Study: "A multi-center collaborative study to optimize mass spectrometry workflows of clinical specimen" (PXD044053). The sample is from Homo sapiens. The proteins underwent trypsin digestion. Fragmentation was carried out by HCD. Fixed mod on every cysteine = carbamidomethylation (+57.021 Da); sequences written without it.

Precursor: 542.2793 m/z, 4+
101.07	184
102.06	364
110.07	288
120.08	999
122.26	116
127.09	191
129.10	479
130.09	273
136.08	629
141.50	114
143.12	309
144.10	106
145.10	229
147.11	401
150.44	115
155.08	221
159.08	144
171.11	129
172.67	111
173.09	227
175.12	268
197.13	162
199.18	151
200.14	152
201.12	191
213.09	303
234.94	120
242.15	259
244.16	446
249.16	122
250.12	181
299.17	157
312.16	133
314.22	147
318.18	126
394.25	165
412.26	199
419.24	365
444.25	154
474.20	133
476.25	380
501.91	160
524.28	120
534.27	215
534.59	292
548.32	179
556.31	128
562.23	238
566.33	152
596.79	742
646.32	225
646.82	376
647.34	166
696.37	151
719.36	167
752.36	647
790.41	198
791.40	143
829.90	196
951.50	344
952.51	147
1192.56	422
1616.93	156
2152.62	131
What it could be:
1) QLGLPGPPDVPD(-h2o)HAAYHPFR - 85%
PTMs: dehydration on D12
Calculated monoisotopic mass: 2165.0807 Da
Mass error: +3.4 ppm
Share of listed intensity explained: 52%
Bonds covered: 12 of 19
Species: Homo sapiens
Measured neutral mass: 2165.088 Da
Order not fixed by the main ion series: Q1-L2, P5-G6, P8-D9, P11-A14, P18-F19
Annotated peaks:
101.07	184 (a1)
102.06	364 (none)
110.07	288 (immonium H)
120.08	999 (immonium F)
122.26	116 (none)
127.09	191 (internal PG-CO)
129.10	479 (none)
130.09	273 (none)
136.08	629 (immonium Y)
141.50	114 (none)
143.12	309 (internal LG-CO)
144.10	106 (none)
145.10	229 (none)
147.11	401 (none)
150.44	115 (none)
155.08	221 (internal PG)
159.08	144 (none)
171.11	129 (internal LG)
172.67	111 (none)
173.09	227 (none)
175.12	268 (y1)
197.13	162 (internal VP)
199.18	151 (none)
200.14	152 (none)
201.12	191 (none)
213.09	303 (internal PD)
234.94	120 (none)
242.15	259 (b2)
244.16	446 (none)
249.16	122 (none)
250.12	181 (none)
299.17	157 (b3)
312.16	133 (internal PDV)
314.22	147 (none)
318.18	126 (none)
394.25	165 (b4-H2O)
412.26	199 (b4)
419.24	365 (y3)
444.25	154 (none)
474.20	133 (none)
476.25	380 (none)
501.91	160 (y13³⁺)
524.28	120 (none)
534.27	215 (y14³⁺)
534.59	292 (none)
548.32	179 (b6-H2O)
556.31	128 (y4)
562.23	238 (none)
566.33	152 (b6)
596.79	742 (y10²⁺)
646.32	225 (y11²⁺)
646.82	376 (none)
647.34	166 (none)
696.37	151 (none)
719.36	167 (y5)
752.36	647 (y13²⁺)
790.41	198 (y6)
791.40	143 (none)
829.90	196 (none)
951.50	344 (none)
952.51	147 (none)
1192.56	422 (y10)
1616.93	156 (none)
2152.62	131 (none)